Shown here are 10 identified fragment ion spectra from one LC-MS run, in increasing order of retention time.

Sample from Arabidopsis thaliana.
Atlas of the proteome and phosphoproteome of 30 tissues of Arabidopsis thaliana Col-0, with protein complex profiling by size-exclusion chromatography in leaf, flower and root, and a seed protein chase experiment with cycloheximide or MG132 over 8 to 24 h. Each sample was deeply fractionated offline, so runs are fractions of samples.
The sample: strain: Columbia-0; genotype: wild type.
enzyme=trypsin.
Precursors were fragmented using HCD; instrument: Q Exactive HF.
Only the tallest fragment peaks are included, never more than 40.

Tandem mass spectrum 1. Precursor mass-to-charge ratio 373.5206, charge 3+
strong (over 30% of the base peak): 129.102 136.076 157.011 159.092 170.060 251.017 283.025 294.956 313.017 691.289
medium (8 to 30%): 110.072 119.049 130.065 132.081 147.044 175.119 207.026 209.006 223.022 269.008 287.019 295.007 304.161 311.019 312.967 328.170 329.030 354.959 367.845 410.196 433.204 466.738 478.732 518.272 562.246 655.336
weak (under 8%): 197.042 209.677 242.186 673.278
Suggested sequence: WLKEEEER
Certainty: very high, 99%
Not ruled out: none
Cleavages seen: 7 of 7
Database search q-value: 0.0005
Order not fixed by the main ion series: none
Peak assignments: 175.119 y1, 304.161 y2, 433.204 y3, 562.246 y4, 691.289 y5, 410.196 y6^2+, 466.738 y7^2+, 673.278 y5-18, 367.845 precursor-17^3+, 159.092 imm W

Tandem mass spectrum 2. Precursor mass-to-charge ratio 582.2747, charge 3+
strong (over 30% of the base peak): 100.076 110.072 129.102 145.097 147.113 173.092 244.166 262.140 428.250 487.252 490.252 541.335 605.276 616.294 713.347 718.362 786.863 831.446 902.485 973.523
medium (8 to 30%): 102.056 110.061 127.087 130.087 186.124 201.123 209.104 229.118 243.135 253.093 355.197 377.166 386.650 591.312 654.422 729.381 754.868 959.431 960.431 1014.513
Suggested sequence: ATM(ox)EDAHAAILDLDDK
Certainty: very high, 99%
Not ruled out: none
Cleavages seen: 12 of 15
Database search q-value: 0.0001
Order not fixed by the main ion series: A1-T2, E4-D5, A6-H7
Peak assignments: 147.113 y1, 262.140 y2, 377.166 y3, 490.252 y4, 605.276 y5, 718.362 y6, 831.446 y7, 902.485 y8, 973.523 y9, 591.312 y11^2+, 713.347 y13^2+, 786.863 y14^2+, 173.092 b2, 386.650 b7^2+, 129.102 y1-18, 130.087 y1-17, 754.868 y14-64^2+, 145.097 a2, 201.123 internal-LD-28, 209.104 internal-AH, 229.118 internal-LD, 102.056 imm E, 110.072 imm H
Probably mixed in: GKEILIEDDIEDQPK, 3+, precursor 581.30. Ions: 186.124 b2, 244.166 y2, 428.250 b4, 487.252 y4, 541.335 b5, 616.294 y5, 654.422 b6, 729.381 y6, 959.431 y8

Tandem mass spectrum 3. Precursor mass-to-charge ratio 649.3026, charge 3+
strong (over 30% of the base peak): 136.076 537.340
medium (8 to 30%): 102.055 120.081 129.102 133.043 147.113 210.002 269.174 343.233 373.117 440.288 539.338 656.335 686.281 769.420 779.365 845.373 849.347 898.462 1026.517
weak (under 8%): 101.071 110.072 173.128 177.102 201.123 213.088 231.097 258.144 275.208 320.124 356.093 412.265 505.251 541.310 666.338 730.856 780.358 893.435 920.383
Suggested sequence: C(cam)PDLEAYAQEIDEHKK
Certainty: very high, 99%
Not ruled out: none
Cleavages seen: 14 of 15
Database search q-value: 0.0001
Order not fixed by the main ion series: P2-D3
Peak assignments: 147.113 y1, 275.208 y2, 412.265 y3, 541.310 y4, 656.335 y5, 769.420 y6, 898.462 y7, 1026.517 y8, 666.338 y11^2+, 730.856 y12^2+, 893.435 y15^2+, 373.117 b3, 686.281 b6, 849.347 b7, 920.383 b8, 129.102 y1-18, 505.251 y8-17^2+, 133.043 a1, 213.088 internal-PD, 101.071 imm Q, 102.055 imm E, 110.072 imm H, 136.076 imm Y

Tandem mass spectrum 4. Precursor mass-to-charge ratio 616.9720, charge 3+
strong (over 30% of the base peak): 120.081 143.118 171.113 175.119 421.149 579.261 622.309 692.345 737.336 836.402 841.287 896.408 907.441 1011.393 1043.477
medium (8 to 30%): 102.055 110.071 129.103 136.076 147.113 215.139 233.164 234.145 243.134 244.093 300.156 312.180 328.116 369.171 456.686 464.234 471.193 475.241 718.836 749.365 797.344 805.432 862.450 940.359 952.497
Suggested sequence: GLEIEANEMIDEETKK
Certainty: high, 90%
Not ruled out: STLNHEDVFILDTESK as its M+1 isotope [very low, 5%]
Cleavages seen: 6 of 15
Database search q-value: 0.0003
Order not fixed by the main ion series: G1-L2, E5-M9, D11-K15
Peak assignments for the first candidate: 147.113 y1, 749.365 y6, 862.450 y7, 718.836 y12^2+, 171.113 b2, 300.156 b3, 129.103 y1-18, 143.118 a2, 102.055 imm E
Probably mixed in: C(cam)ENHNADVAVDFYHR, 3+, precursor 616.27. Ions: 175.119 y1, 312.180 y2, 475.241 y3, 622.309 y4, 737.336 y5, 836.402 y6, 841.287 b7, 907.441 y7, 940.359 b8, 1011.393 b9

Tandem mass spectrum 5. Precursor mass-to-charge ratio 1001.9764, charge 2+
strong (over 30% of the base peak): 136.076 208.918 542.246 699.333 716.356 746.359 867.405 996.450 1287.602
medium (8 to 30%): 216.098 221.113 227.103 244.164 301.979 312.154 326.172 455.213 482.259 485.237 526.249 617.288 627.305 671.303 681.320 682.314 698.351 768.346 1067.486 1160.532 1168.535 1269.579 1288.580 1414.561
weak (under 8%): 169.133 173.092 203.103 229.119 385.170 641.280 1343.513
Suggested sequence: NTSSLNVPVETDPEVEATT
Certainty: high, 90%
Not ruled out: none
Cleavages seen: 5 of 18
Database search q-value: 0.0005
Order not fixed by the main ion series: N1-T2, S3-N6, P8-D12, P13-A17
Peak assignments: 221.113 y2, 746.359 y7, 1287.602 y12, 216.098 b2, 617.288 b6, 716.356 b7, 203.103 y2-18, 1269.579 y12-18, 485.237 b5-18, 698.351 b7-18, 699.333 b7-17, 173.092 internal-AT, 227.103 internal-PE, 229.119 internal-VE, 326.172 internal-PVE, 455.213 internal-PEVE, 526.249 internal-PEVEA, 542.246 internal-PVETD

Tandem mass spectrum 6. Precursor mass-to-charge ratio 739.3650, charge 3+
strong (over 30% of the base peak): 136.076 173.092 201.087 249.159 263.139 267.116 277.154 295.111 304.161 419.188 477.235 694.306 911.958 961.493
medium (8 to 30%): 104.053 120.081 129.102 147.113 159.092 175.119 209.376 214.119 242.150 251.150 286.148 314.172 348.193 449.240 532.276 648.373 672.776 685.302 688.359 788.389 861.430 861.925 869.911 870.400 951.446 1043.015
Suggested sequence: MYVTLDRYENDWEVVKR
Certainty: high, 90%
Not ruled out: none
Cleavages seen: 5 of 16
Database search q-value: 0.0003
Protein: 2,3-bisphosphoglycerate-independent phosphoglycerate mutase 1 (PGM1, O04499)
Protein positions: 206-222
Order not fixed by the main ion series: L5-K16
Peak assignments: 175.119 y1, 861.430 y13^2+, 911.958 y14^2+, 961.493 y15^2+, 1043.015 y16^2+, 295.111 b2, 267.116 a2, 104.053 imm M, 136.076 imm Y, 159.092 imm W, 861.925 y13^2+ 13C

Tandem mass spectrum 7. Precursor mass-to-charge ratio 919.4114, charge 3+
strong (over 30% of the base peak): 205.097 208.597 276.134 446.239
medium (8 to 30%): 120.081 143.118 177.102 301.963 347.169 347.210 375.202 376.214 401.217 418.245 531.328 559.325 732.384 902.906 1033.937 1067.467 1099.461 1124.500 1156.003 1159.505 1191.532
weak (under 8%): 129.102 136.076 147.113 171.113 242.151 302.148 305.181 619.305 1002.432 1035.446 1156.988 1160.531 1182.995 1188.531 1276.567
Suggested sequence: GFAVAIMM(ox)DTEGSEIHM(ox)GDLGGEASAK
Certainty: high, 95%
Not ruled out: GFAVAIM(ox)MDTEGSEIHM(ox)GDLGGEASAK [very low, 5%]
Cleavages seen: 13 of 26
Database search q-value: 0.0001
Order not fixed by the main ion series: G1-F2, M8-D9, T10-I15, H16-D19, G21-E23, S25-A26
Peak assignments for the first candidate: 147.113 y1, 305.181 y3, 376.214 y4, 619.305 y7, 732.384 y8, 1188.531 y12, 902.906 y18^2+, 1033.937 y20^2+, 1099.461 y21^2+, 1156.003 y22^2+, 1276.567 y25^2+, 205.097 b2, 276.134 b3, 375.202 b4, 446.239 b5, 559.325 b6, 129.102 y1-18, 1182.995 y23-17^2+, 177.102 a2, 347.210 a4, 418.245 a5, 531.328 a6, 143.118 internal-AV-28, 171.113 internal-AV, 242.151 internal-AVA, 120.081 imm F

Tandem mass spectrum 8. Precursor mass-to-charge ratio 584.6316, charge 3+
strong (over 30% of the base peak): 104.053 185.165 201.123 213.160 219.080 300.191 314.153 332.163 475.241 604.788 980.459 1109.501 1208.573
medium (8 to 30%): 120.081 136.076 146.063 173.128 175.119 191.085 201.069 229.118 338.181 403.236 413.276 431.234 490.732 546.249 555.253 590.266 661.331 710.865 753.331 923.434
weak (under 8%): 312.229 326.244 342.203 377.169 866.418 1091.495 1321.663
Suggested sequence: MSIVIVEGGLYDHYR
Certainty: very high, 99%
Not ruled out: none
Cleavages seen: 13 of 14
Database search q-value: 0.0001
Order not fixed by the main ion series: M1-S2
Peak assignments: 175.119 y1, 338.181 y2, 475.241 y3, 590.266 y4, 753.331 y5, 377.169 y5^2+, 866.418 y6, 923.434 y7, 980.459 y8, 490.732 y8^2+, 1109.501 y9, 555.253 y9^2+, 1208.573 y10, 604.788 y10^2+, 1321.663 y11, 661.331 y11^2+, 710.865 y12^2+, 219.080 b2, 332.163 b3, 431.234 b4, 1091.495 y9-18, 546.249 y9-18^2+, 201.069 b2-18, 314.153 b3-18, 191.085 a2, 403.236 a4, 173.128 internal-SI-28, 185.165 internal-IV-28, 201.123 internal-SI, 213.160 internal-IV, 229.118 internal-VE, 300.191 internal-SIV, 312.229 internal-VIV, 326.244 internal-IVI, 342.203 internal-IVE, 413.276 internal-SIVI, 104.053 imm M, 136.076 imm Y

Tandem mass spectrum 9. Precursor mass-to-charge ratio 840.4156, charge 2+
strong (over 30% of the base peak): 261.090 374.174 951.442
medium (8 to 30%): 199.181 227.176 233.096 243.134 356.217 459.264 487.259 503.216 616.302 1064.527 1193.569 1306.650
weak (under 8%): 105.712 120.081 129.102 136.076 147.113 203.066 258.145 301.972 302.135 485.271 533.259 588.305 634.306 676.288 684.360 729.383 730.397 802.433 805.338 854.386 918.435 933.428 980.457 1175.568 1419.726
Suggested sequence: MELIELPGYTQEEK
Certainty: very high, 99%
Not ruled out: none
Cleavages seen: 9 of 13
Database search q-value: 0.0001
Order not fixed by the main ion series: M1-E2, G8-Y9, Q11-E13
Peak assignments: 147.113 y1, 533.259 y4, 634.306 y5, 854.386 y7, 951.442 y8, 1064.527 y9, 1193.569 y10, 1306.650 y11, 1419.726 y12, 261.090 b2, 374.174 b3, 487.259 b4, 616.302 b5, 729.383 b6, 129.102 y1-18, 258.145 y2-18, 933.428 y8-18, 1175.568 y10-18, 233.096 a2, 459.264 a4, 588.305 a5, 199.181 internal-LI-28, 227.176 internal-LI, 243.134 internal-EL, 356.217 internal-ELI, 136.076 imm Y

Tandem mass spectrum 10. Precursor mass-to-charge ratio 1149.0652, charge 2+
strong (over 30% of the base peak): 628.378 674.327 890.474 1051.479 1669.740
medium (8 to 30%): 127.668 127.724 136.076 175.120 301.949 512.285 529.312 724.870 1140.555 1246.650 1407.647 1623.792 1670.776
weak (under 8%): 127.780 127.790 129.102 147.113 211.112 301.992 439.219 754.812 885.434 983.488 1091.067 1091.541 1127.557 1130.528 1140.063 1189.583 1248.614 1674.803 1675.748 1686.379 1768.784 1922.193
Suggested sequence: RAAPYDVYDQLDFDVPVGTR
Certainty: high, 90%
Not ruled out: none
Cleavages seen: 6 of 19
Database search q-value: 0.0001
Order not fixed by the main ion series: R1-D6, V7-D9, Q10-D12, F13-D14, P16-T19
Peak assignments: 175.120 y1, 529.312 y5, 628.378 y6, 890.474 y8, 1246.650 y11, 1623.792 y14, 674.327 b6, 1051.479 b9, 1407.647 b12, 1669.740 b14, 1768.784 b15, 512.285 y5-17, 1140.063 precursor-18^2+, 1140.555 precursor-17^2+, 136.076 imm Y